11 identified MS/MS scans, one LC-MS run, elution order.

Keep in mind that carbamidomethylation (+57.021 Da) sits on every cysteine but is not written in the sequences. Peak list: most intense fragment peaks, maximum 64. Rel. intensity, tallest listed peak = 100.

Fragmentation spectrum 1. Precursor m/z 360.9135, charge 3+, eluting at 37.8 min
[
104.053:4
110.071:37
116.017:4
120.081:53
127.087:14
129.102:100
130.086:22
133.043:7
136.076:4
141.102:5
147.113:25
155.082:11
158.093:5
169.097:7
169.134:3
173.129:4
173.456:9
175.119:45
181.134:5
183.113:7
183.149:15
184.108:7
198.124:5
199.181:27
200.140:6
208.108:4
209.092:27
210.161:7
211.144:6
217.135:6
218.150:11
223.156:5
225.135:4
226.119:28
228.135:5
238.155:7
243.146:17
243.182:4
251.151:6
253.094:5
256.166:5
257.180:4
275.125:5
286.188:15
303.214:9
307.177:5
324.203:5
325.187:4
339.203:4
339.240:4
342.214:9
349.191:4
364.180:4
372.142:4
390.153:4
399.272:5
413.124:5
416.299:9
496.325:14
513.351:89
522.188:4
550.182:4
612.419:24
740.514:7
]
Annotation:
- y1, 175.119
- y2, 303.214
- y3, 416.299
- y4, 513.351
- y4(2+), 257.180
- y5, 612.419
- y6, 740.514
- y1-NH3, 158.093
- y2-NH3, 286.188
- y3-NH3, 399.272
- y3-NH3(2+), 200.140
- y4-NH3, 496.325
- a2, 199.181
- internal-PLK, 339.240
- internal-NKV, 342.214
Matches:
1. LINKVPLKR (confidence 99%)
Chemical formula: C50H93N15O11
Intensity explained: 33%

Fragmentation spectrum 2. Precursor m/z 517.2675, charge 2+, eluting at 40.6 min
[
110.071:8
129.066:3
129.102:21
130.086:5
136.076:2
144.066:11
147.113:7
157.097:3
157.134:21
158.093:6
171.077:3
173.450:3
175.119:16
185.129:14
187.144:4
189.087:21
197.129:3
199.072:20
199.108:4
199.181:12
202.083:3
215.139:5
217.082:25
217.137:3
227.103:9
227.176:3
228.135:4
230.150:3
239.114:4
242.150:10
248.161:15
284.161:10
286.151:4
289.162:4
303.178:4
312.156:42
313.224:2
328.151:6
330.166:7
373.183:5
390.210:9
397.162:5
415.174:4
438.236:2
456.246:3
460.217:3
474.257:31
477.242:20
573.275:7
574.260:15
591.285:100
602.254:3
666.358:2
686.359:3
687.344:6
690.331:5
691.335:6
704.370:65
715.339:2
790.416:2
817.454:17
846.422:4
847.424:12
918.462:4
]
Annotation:
- y1, 175.119
- y3, 303.178
- y4, 390.210
- y5, 477.242
- y6, 591.285
- y7, 704.370
- y8, 817.454
- b2, 217.082
- b3, 330.166
- y1-NH3, 158.093
- y3-NH3, 286.151
- y4-NH3, 373.183
- y5-NH3, 460.217
- y6-H2O, 573.275
- y6-NH3, 574.260
- y7-H2O, 686.359
- y7-NH3, 687.344
- b2-H2O, 199.072
- b3-H2O, 312.156
- a2, 189.087
- internal-GA, 129.066
- internal-TL-CO, 187.144
- internal-TL-H2O, 197.129
- internal-LI-CO, 199.181
- internal-NS, 202.083
- internal-TL, 215.139
- internal-LI, 227.176
- internal-IN, 228.135
Matches:
1. DTLINSSGAR (confidence 99%)
Chemical formula: C41H72N14O17
Intensity explained: 63%
Likely also present: LAGVTDPETK, 2+, precursor 515.77. Ions: y1 147.113, b2 185.129, b3 242.150, y2 248.161, y4 474.257, y6 690.331, y8 846.422

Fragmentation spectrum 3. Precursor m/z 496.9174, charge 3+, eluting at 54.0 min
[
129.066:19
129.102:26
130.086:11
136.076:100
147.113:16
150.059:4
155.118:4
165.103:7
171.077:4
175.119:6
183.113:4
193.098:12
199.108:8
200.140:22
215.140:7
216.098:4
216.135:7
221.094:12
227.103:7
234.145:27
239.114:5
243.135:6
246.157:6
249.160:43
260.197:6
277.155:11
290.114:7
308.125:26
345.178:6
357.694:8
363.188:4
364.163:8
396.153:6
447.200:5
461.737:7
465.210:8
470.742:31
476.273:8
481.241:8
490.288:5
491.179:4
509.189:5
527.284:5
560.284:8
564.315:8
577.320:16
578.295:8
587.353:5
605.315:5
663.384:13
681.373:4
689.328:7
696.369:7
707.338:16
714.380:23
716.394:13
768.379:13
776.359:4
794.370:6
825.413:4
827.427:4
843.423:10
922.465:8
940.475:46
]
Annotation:
- y1, 147.113
- y2, 234.145
- y3, 363.188
- y4, 476.273
- y5, 577.320
- y6, 714.380
- y6(2+), 357.694
- y7, 843.423
- y8, 940.475
- y8(2+), 470.742
- y9(2+), 527.284
- b2, 129.066
- b3, 216.098
- y1-H2O, 129.102
- y1-NH3, 130.086
- y2-H2O, 216.135
- y3-H2O, 345.178
- y6-H2O, 696.369
- y7-H2O, 825.413
- y8-H2O, 922.465
- y8-H2O(2+), 461.737
- internal-GY-CO, 193.098
- internal-PE-CO, 199.108
- internal-TL, 215.140
- internal-GY, 221.094
- internal-PE, 227.103
- internal-HT, 239.114
- internal-LE, 243.135
- internal-YL-CO, 249.160
- internal-YL, 277.155
- internal-SGY-H2O, 290.114
- internal-SGY, 308.125
- internal-PEH, 364.163
- internal-PEHT, 465.210
- internal-EHTL, 481.241
- internal-PEHTL, 578.295
- internal-PEHTLE, 707.338
- Y immonium, 136.076
Matches:
1. GASGYLPEHTLESK (confidence 99%)
Chemical formula: C65H101N17O23
Intensity explained: 76%

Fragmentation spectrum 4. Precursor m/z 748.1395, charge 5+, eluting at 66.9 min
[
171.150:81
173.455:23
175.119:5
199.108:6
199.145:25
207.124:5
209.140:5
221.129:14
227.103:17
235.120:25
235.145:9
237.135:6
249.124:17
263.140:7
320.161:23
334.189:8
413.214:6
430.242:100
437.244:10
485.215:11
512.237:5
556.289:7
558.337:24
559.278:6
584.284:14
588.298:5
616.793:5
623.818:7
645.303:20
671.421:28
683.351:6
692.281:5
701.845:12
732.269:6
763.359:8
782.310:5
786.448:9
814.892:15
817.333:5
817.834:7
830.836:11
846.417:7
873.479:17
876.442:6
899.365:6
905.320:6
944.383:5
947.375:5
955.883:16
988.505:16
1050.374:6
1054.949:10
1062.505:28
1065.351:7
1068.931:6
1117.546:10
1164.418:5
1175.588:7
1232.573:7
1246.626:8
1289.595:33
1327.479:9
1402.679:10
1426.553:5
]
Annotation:
- y1, 175.119
- y4, 430.242
- y5, 558.337
- y6, 671.421
- y7, 786.448
- y8, 873.479
- y8(2+), 437.244
- y9, 988.505
- y10, 1117.546
- y10(2+), 559.278
- y11, 1232.573
- y11(2+), 616.793
- y12, 1289.595
- y12(2+), 645.303
- y13, 1402.679
- y13(2+), 701.845
- y15(2+), 814.892
- b2, 199.145
- b6, 683.351
- b18(2+), 1054.949
- y4-NH3, 413.214
- a2, 171.150
- internal-PE-CO, 199.108
- internal-PH-CO, 207.124
- internal-HV-CO, 209.140
- internal-PE, 227.103
- internal-PH, 235.120
- internal-VY-CO, 235.145
- internal-HV, 237.135
- internal-VY, 263.140
- internal-PHV, 334.189
- internal-YSPH, 485.215
- internal-PEIGD, 512.237
Matches:
1. VVYSPHVYVCSGCGHEYNPEIGDEDSDIKPGTR (confidence 90%)
Chemical formula: C160H238N44O56S2
Intensity explained: 66%
Likely also present: TFAIGEIDEESRK, 2+, precursor 747.88. Ions: b2 249.124, b3 320.161, y6 763.359, y7 876.442, y9 1062.505, y10 1175.588, y11 1246.626

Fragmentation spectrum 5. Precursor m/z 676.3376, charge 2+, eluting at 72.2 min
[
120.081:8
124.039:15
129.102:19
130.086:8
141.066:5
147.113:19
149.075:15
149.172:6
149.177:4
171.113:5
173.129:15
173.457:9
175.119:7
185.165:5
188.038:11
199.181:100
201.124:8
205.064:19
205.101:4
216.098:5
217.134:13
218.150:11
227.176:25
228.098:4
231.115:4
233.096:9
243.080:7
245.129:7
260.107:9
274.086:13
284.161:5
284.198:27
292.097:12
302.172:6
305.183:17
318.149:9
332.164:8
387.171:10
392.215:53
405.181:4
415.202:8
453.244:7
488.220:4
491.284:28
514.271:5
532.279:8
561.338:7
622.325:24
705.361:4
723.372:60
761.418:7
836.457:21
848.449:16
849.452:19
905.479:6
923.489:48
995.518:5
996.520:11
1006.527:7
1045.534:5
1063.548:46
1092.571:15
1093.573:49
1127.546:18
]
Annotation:
- y1, 175.119
- y5, 561.338
- y7, 761.418
- y8, 848.449
- y9, 995.518
- y10, 1092.571
- b2, 260.107
- b2-NH3, 243.080
- F immonium, 120.081
Matches:
1. MQPFSAESSVIR (confidence 90%)
Chemical formula: C58H94N16O19S
Intensity explained: 9%

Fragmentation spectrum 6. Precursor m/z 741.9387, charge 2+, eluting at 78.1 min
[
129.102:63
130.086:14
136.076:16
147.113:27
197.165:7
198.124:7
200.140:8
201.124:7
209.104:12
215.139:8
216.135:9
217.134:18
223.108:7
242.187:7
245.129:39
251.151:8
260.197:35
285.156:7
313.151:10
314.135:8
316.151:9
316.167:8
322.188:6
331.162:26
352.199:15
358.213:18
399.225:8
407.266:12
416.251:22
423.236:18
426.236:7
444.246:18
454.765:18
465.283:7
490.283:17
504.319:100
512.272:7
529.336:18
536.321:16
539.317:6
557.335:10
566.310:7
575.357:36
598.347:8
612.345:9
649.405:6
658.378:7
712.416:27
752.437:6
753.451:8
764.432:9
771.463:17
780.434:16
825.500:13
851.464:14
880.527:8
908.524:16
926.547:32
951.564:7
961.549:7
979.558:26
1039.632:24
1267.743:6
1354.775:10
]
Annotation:
- y1, 147.113
- y2, 260.197
- y3, 407.266
- y4, 504.319
- y5, 575.357
- y6, 712.416
- y7, 825.500
- y8, 926.547
- y9, 1039.632
- y11, 1267.743
- y12, 1354.775
- b2, 216.135
- b3, 331.162
- b4, 444.246
- b5, 557.335
- b6, 658.378
- b7, 771.463
- b8, 908.524
- b8(2+), 454.765
- b9, 979.558
- b9(2+), 490.283
- b11(2+), 612.345
- y1-H2O, 129.102
- y1-NH3, 130.086
- y2-H2O, 242.187
- b2-H2O, 198.124
- b3-H2O, 313.151
- b3-NH3, 314.135
- b4-H2O, 426.236
- b5-H2O, 539.317
- b7-H2O, 753.451
- b9-H2O, 961.549
- a4, 416.251
- a5, 529.336
- a8, 880.527
- a9, 951.564
- internal-HA, 209.104
- internal-IT, 215.139
- internal-PF-CO, 217.134
- internal-PF, 245.129
- internal-LH, 251.151
- internal-SDI, 316.151
- internal-APF, 316.167
- internal-LHA, 322.188
- internal-TLH, 352.199
- internal-PFI, 358.213
- internal-TLHA, 423.236
- internal-ITLH, 465.283
Matches:
1. KSDIITLHAPFIK (confidence 99%)
Chemical formula: C70H115N17O18
Intensity explained: 85%

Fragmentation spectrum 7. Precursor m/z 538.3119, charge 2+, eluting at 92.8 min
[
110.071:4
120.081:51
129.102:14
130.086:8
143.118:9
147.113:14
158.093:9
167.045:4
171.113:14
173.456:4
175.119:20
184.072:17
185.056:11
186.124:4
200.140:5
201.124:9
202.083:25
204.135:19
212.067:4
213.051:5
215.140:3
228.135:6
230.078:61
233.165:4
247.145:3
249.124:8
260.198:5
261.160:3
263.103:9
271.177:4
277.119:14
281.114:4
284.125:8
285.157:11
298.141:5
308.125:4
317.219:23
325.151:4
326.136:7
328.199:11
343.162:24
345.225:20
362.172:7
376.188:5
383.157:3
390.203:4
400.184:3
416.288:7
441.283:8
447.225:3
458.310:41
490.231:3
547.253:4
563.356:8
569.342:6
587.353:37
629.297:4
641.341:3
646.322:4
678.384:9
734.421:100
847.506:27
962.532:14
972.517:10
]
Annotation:
- y1, 147.113
- y2, 204.135
- y3, 317.219
- y4, 416.288
- y5, 563.356
- y6, 678.384
- y9, 962.532
- b2, 171.113
- b3, 285.157
- y1-H2O, 129.102
- y1-NH3, 130.086
- y2-H2O, 186.124
- a2, 143.118
- internal-DFV, 362.172
- internal-LDF, 376.188
- internal-GNLD, 400.184
- F immonium, 120.081
Matches:
1. IGNLDFVLGK (confidence 99%)
Chemical formula: C50H82N12O14
Intensity explained: 27%
Likely also present: NDIFEIGLR, 2+, precursor 538.79. Ions: y1 175.119, b2 230.078, b3 343.162, y3 345.225, y4 458.310, b4 490.231, y5 587.353, y6 734.421, y7 847.506

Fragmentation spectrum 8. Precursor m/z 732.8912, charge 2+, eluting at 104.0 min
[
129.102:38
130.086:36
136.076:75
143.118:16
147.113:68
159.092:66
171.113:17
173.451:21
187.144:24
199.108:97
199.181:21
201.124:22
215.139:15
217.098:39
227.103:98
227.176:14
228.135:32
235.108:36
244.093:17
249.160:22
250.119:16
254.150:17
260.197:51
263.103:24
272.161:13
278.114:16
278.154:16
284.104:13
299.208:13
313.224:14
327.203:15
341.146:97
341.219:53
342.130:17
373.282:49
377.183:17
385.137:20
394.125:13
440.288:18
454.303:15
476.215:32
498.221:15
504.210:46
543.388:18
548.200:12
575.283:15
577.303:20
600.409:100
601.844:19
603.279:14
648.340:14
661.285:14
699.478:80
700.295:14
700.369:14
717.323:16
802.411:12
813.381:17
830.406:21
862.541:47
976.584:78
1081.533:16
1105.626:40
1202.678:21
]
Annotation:
- y1, 147.113
- y2, 260.197
- y3, 373.282
- y5, 543.388
- y6, 600.409
- y7, 699.478
- y8, 862.541
- y9, 976.584
- y10, 1105.626
- y11, 1202.678
- y11(2+), 601.844
- b2, 263.103
- y1-H2O, 129.102
- y1-NH3, 130.086
- a2, 235.108
- internal-GGI, 228.135
- internal-VGGI, 327.203
- internal-PEN, 341.146
- internal-GGIL, 341.219
- internal-DPE, 342.130
- internal-NYV, 377.183
- internal-PENY, 504.210
- internal-PENYV, 603.279
- Y immonium, 136.076
Matches:
1. FDPENYVGGILIK (confidence 99%)
Chemical formula: C69H105N15O20
Intensity explained: 54%

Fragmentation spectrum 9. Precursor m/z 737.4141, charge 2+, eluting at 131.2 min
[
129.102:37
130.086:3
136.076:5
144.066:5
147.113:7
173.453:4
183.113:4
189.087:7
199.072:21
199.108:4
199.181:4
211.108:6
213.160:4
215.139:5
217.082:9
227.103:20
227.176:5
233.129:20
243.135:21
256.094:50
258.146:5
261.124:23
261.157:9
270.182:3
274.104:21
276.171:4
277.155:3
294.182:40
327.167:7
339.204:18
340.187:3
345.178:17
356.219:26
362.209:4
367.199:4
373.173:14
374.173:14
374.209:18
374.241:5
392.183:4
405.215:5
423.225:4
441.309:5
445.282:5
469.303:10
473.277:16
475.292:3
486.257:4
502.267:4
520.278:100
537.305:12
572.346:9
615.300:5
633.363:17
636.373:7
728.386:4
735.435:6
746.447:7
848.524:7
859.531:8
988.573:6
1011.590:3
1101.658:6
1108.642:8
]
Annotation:
- y1, 147.113
- y2, 294.182
- y3, 423.225
- y4, 520.278
- y5, 633.363
- y6, 746.447
- y7, 859.531
- y8, 988.573
- y9, 1101.658
- b2, 217.082
- b3, 274.104
- b4, 373.173
- b5, 486.257
- b6, 615.300
- b7, 728.386
- y1-H2O, 129.102
- y1-NH3, 130.086
- y2-H2O, 276.171
- y2-NH3, 277.155
- y3-H2O, 405.215
- y4-H2O, 502.267
- b2-H2O, 199.072
- b3-H2O, 256.094
- a2, 189.087
- a4, 345.178
- internal-PE-CO, 199.108
- internal-LI-CO, 199.181
- internal-VL, 213.160
- internal-LE-CO, 215.139
- internal-PE, 227.103
- internal-LI, 227.176
- internal-LE, 243.135
- internal-TGV, 258.146
- internal-GVL, 270.182
- internal-IPE, 340.187
- internal-LEL, 356.219
- internal-PEF, 374.173
- internal-LELI, 469.303
Matches:
1. DTGVLELIIPEFK (confidence 99%)
Chemical formula: C69H112N14O21
Intensity explained: 71%

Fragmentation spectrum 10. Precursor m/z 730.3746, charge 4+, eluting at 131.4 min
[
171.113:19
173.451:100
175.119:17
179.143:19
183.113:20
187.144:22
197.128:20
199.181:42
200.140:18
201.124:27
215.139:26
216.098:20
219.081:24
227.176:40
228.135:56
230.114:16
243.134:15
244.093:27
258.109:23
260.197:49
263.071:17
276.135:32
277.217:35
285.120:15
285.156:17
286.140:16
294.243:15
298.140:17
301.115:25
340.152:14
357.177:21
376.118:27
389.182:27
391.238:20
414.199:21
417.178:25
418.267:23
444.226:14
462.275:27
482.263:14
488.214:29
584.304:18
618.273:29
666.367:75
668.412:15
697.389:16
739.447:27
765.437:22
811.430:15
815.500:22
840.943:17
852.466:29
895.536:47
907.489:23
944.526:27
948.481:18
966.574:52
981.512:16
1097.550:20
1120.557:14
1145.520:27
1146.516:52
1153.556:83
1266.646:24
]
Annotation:
- y2, 260.197
- y4, 418.267
- y6, 668.412
- y7, 739.447
- y9, 895.536
- y10, 966.574
- b2, 230.114
- y4-NH3(2+), 201.124
- y16-NH3(2+), 840.943
- b4-NH3, 417.178
- b5-NH3, 488.214
- b6-H2O, 618.273
- internal-AGV, 228.135
- internal-GFA, 276.135
- internal-VQE, 357.177
Matches:
1. QTGFAMLATNSVQEVM[Oxidation]DLAGVAHLSALK (confidence 85%)
2. QTGFAM[Oxidation]LATNSVQEVMDLAGVAHLSALK (confidence 5%)
The peaks do not settle the modification site.
Chemical formula: C126H208N34O41S2
Intensity explained: 27%

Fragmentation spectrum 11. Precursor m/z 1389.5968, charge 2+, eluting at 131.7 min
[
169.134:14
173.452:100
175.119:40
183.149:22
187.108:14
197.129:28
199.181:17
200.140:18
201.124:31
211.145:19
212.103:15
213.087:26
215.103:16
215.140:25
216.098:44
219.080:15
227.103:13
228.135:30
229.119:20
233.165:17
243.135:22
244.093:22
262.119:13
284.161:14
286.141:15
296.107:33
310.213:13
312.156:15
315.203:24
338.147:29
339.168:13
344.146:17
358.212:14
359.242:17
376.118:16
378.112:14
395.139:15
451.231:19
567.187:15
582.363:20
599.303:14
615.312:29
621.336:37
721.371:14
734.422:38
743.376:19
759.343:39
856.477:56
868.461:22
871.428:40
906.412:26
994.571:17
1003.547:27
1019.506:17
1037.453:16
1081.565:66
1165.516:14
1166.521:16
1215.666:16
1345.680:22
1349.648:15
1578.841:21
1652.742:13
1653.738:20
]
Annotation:
- y1, 175.119
- y7, 759.343
- y8, 906.412
- y9, 1037.453
- y10, 1165.516
- y15, 1652.742
- b3, 395.139
- b5, 567.187
- a2, 296.107
- y10 isotope, 1166.521
- y15 isotope, 1653.738
Matches:
1. CYAGDIAM[Oxidation]EVSSEAIQMFGGYGYSR (confidence 90%)
Chemical formula: C119H176N30O41S3
Intensity explained: 17%

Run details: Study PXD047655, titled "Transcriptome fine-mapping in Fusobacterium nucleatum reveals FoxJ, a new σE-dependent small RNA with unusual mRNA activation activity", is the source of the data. Sample from Fusobacterium nucleatum subsp. nucleatum ATCC 23726. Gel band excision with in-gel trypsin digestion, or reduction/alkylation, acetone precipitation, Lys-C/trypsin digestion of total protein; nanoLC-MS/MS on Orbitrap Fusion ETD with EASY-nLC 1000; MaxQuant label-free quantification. Experimental condition: strain: ATCC 23726; material: cells; genome: NZ_CP028109.1. The peptides result from digestion with trypsin. Note that the data were acquired on Orbitrap Fusion with HCD fragmentation.